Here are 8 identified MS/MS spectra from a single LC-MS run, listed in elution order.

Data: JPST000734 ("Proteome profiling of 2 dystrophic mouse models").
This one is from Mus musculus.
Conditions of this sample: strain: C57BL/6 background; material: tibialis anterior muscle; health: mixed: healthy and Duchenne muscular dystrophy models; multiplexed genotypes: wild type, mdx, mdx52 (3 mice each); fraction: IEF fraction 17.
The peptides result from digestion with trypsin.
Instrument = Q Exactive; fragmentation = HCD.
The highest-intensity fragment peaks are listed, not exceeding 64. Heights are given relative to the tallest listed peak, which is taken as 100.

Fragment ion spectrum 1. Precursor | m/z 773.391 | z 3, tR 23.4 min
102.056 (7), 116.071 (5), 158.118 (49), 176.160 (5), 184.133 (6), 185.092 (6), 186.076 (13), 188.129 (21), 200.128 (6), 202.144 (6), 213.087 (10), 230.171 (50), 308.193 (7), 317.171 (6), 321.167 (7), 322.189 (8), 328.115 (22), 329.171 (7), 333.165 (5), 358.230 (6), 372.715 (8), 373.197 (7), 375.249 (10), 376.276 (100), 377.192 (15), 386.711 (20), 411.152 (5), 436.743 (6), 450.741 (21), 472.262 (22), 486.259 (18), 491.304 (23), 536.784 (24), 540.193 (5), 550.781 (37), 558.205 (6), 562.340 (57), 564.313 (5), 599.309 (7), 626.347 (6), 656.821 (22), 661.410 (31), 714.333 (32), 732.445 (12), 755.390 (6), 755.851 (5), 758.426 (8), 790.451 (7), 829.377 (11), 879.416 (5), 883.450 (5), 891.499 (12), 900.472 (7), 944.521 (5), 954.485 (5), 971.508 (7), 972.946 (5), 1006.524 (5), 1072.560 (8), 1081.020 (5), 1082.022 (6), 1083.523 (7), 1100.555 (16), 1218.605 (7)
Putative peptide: [+229.1629]-QREEQAEPDGTE[+14.0157]E[+14.0157]ADK[+229.1629]
Chance of being right: 85%
Bonds covered: 11 of 15; Measured neutral mass: 2317.151 Da
Fragment ions: 102.056 [E immonium], 185.092 [int. PD-CO], 213.087 [int. PD], 230.171 [cleaved tag], 322.189 [b3^2], 358.230 [b1], 376.276 [y1], 386.711 [b4^2], 450.741 [b5^2], 486.259 [b6^2], 491.304 [y2], 550.781 [b7^2], 562.340 [y3], 599.309 [b8^2], 626.347 [b3-NH3], 656.821 [b9^2], 755.390 [b4-NH3], 883.450 [b5-NH3], 900.472 [b5], 954.485 [b6-NH3], 971.508 [b6], 1006.524 [y7], 1072.560 [a7], 1083.523 [b7-NH3], 1100.555 [b7], 1218.605 [y9]

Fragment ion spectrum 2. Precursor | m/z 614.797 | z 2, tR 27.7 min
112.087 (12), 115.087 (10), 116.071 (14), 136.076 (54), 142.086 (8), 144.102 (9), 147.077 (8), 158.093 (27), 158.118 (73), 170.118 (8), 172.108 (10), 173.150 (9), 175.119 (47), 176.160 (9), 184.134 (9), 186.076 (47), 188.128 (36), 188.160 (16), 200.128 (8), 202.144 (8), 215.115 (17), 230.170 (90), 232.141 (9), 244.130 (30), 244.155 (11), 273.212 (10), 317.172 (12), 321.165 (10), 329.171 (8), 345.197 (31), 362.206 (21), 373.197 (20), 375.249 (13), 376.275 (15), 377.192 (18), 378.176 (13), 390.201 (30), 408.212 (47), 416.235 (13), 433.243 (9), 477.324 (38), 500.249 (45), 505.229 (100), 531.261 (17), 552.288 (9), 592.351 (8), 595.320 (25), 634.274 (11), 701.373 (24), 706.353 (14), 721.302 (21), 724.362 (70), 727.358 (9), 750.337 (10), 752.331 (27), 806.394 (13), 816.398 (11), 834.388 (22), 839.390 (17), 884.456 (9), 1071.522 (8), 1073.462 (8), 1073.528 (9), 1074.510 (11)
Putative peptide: [+229.1629]-C[+57.0215]N[+0.9840]ESLYGR
Chance of being right: 99%
Bonds covered: 7 of 7; Measured neutral mass: 1227.579 Da
Fragment ions: 112.087 [R-NH3 immonium], 136.076 [Y immonium], 158.093 [y1-NH3], 175.119 [y1], 215.115 [y2-NH3], 230.170 [cleaved tag], 232.141 [y2], 362.206 [a1], 377.192 [y3-H2O], 378.176 [y3-NH3], 390.201 [b1], 505.229 [b2], 595.320 [y5], 634.274 [b3], 706.353 [y6-H2O], 721.302 [b4], 724.362 [y6], 806.394 [a5], 834.388 [b5], 839.390 [y7]

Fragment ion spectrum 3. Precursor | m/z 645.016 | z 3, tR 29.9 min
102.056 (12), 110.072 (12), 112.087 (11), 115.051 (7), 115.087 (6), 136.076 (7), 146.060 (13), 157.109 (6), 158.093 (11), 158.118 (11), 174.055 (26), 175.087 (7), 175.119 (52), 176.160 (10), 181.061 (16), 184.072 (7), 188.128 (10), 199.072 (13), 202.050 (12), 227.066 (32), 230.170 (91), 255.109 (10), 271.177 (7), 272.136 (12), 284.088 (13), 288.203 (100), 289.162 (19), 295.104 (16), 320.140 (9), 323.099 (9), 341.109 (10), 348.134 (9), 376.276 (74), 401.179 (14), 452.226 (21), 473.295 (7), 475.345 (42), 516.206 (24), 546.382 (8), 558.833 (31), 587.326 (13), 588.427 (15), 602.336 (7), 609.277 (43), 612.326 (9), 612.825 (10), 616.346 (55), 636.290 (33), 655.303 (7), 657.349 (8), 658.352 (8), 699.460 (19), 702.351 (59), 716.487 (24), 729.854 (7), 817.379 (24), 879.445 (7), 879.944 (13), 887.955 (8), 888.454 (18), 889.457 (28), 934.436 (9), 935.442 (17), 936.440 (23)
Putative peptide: [+229.1629]-EK[+100.0160]DDREDQLVK[+229.1629]
Chance of being right: 90%
Bonds covered: 7 of 10; Measured neutral mass: 1932.026 Da
Fragment ions: 102.056 [E immonium], 112.087 [R-NH3 immonium], 230.170 [cleaved tag], 376.276 [y1], 401.179 [int. DRE], 475.345 [y2], 516.206 [int. DDRE], 558.833 [y7^2], 587.326 [b2], 588.427 [y3], 609.277 [b7^2], 616.346 [y8^2], 699.460 [y4-NH3], 702.351 [b3], 716.487 [y4], 729.854 [b9^2], 817.379 [b4]

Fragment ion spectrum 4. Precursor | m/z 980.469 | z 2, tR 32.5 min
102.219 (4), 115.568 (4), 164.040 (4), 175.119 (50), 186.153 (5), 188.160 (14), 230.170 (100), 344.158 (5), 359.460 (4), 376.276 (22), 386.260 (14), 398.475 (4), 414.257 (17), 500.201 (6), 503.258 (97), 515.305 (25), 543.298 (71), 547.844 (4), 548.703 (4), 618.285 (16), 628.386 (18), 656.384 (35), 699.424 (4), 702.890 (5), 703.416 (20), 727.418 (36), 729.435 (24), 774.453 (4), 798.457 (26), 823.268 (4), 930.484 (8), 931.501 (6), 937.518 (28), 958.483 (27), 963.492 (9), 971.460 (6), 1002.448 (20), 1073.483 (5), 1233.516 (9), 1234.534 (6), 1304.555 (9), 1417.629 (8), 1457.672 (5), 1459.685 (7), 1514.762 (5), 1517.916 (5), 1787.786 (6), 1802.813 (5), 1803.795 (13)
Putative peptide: [+229.1629]-PSEIAAC[+57.0215]PASEDAAGER
Chance of being right: 99%
Bonds covered: 9 of 16; Measured neutral mass: 1958.923 Da
Fragment ions: 175.119 [y1], 230.170 [cleaved tag], 344.158 [y3-NH3], 386.260 [a2], 414.257 [b2], 500.201 [int. PASED], 503.258 [y5], 515.305 [a3], 543.298 [b3], 618.285 [y6], 628.386 [a4], 656.384 [b4], 699.424 [a5], 727.418 [b5], 798.457 [b6], 958.483 [b7], 971.460 [prec-H2O^2], 1002.448 [y10], 1233.516 [y12], 1304.555 [y13], 1417.629 [y14], 1457.672 [b12]

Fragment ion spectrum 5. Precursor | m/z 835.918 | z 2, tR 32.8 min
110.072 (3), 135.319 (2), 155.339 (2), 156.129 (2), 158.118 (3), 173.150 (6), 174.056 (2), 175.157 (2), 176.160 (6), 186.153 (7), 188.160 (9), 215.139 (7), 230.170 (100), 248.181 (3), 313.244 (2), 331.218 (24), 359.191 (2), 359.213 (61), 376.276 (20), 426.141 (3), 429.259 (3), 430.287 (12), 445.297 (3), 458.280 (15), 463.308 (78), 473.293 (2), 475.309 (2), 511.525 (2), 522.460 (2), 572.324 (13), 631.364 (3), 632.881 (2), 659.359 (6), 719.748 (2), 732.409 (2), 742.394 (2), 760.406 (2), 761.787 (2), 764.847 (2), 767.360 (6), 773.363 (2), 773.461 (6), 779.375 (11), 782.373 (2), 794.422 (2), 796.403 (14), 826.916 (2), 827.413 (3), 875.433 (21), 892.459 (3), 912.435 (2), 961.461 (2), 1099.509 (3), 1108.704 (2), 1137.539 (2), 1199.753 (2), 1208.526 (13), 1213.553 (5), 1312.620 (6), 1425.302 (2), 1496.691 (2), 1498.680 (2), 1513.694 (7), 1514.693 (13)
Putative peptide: [+229.1629]-EVNSTDW[+31.9898]DSK[+229.1629]
Chance of being right: 90%
Bonds covered: 8 of 9; Measured neutral mass: 1669.821 Da
Fragment ions: 230.170 [cleaved tag], 331.218 [a1], 359.213 [b1], 376.276 [y1], 430.287 [a2], 445.297 [y2-H2O], 458.280 [b2], 463.308 [y2], 572.324 [b3], 631.364 [a4], 659.359 [b4], 732.409 [a5], 742.394 [b5-H2O], 760.406 [b5], 779.375 [y4-NH3], 796.403 [y4], 826.916 [prec-H2O^2], 827.413 [prec-H2O^2 isotope], 875.433 [b6], 1099.509 [y7], 1208.526 [b8], 1213.553 [y8], 1312.620 [y9]

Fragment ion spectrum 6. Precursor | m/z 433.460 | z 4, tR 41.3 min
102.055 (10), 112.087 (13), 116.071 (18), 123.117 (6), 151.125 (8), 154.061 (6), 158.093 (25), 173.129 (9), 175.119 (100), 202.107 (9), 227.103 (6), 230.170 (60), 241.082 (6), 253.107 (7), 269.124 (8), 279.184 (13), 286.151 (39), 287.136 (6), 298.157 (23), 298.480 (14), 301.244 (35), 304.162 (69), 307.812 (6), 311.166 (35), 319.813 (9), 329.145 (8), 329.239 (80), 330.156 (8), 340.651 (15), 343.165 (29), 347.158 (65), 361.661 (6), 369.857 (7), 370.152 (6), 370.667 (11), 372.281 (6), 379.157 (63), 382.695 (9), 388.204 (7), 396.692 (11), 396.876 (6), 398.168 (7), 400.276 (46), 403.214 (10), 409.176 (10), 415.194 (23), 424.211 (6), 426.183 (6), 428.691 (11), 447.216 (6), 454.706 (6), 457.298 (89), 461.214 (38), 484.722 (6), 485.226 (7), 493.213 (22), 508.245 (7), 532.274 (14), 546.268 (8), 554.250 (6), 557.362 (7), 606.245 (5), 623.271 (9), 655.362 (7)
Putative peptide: [+229.1629]-VAGM[+15.9949]DVELTVEER with a calcium ion in place of two protons (+37.947 Da); the site is not settled
Chance of being right: 90%
Measured neutral mass: 1729.811 Da
Fragment ions: 102.055 [E immonium], 112.087 [R-NH3 immonium], 158.093 [y1-NH3], 175.119 [y1], 230.170 [cleaved tag], 286.151 [y2-H2O], 287.136 [y2-NH3], 301.244 [a1], 304.162 [y2], 329.239 [b1], 372.281 [a2], 400.276 [b2], 415.194 [y3-H2O], 457.298 [b3], 532.274 [y4], 655.362 [b5-CH4SO]

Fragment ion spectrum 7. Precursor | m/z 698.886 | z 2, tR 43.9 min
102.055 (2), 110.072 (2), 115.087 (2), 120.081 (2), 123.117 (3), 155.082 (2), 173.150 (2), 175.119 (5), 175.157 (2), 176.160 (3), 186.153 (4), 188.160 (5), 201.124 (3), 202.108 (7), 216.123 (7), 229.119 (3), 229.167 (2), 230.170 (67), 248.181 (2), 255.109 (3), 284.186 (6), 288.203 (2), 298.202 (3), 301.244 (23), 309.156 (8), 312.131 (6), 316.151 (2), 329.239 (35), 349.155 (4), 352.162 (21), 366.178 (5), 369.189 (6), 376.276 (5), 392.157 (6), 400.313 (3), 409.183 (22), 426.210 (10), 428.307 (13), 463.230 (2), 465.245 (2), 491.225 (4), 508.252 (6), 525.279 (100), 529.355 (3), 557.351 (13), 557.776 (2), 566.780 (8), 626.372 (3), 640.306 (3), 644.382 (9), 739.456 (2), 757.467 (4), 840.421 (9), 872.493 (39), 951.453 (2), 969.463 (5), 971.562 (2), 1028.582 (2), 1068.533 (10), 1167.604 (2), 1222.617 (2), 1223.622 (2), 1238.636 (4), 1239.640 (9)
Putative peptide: [+229.1629]-VVESLDVGPD[-18.0106]R
Chance of being right: 90%
Bonds covered: 9 of 10; Measured neutral mass: 1395.757 Da
Fragment ions: 102.055 [E immonium], 155.082 [int. GP], 175.119 [y1], 201.124 [int. SL], 229.119 [int. VE], 230.170 [cleaved tag], 255.109 [y2-NH3], 301.244 [a1], 316.151 [int. VES], 329.239 [b1], 352.162 [y3-NH3], 369.189 [y3], 400.313 [a2], 409.183 [y4-NH3], 426.210 [y4], 428.307 [b2], 508.252 [y5-NH3], 525.279 [y5], 529.355 [a3], 557.351 [b3], 626.372 [b4-H2O], 640.306 [y6], 644.382 [b4], 739.456 [b5-H2O], 757.467 [b5], 840.421 [y8], 872.493 [b6], 951.453 [y9-H2O], 969.463 [y9], 971.562 [b7], 1028.582 [b8], 1068.533 [y10]

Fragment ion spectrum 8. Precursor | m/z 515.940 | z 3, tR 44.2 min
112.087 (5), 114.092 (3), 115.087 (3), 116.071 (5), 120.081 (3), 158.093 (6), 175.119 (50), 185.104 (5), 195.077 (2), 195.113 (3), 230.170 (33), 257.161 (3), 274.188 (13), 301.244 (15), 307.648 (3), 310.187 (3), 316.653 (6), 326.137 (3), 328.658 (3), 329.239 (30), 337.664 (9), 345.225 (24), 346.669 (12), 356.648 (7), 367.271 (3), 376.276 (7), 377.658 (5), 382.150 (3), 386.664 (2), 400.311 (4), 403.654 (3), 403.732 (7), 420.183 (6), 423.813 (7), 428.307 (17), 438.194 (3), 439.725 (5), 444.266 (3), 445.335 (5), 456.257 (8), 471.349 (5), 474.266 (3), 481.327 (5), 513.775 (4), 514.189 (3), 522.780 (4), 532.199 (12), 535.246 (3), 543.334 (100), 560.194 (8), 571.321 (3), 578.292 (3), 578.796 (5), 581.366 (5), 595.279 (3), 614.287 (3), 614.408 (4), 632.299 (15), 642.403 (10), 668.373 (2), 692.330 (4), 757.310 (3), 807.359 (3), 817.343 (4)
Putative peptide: [+229.1629]-VVDVPDPPEAVR plus an aluminium ion in place of three protons (+23.958 Da), site not determined
Chance of being right: 90%
Measured neutral mass: 1544.798 Da
Fragment ions: 112.087 [R-NH3 immonium], 158.093 [y1-NH3], 175.119 [y1], 195.113 [int. PP], 230.170 [cleaved tag], 257.161 [y2-NH3], 274.188 [y2], 301.244 [a1], 329.239 [b1], 345.225 [y3], 400.311 [a2], 428.307 [b2], 456.257 [y4-H2O], 474.266 [y4], 543.334 [b3], 560.194 [int. PD[+23.9581]PPE], 571.321 [y5], 614.408 [a4], 642.403 [b4], 668.373 [y6], 807.359 [y7]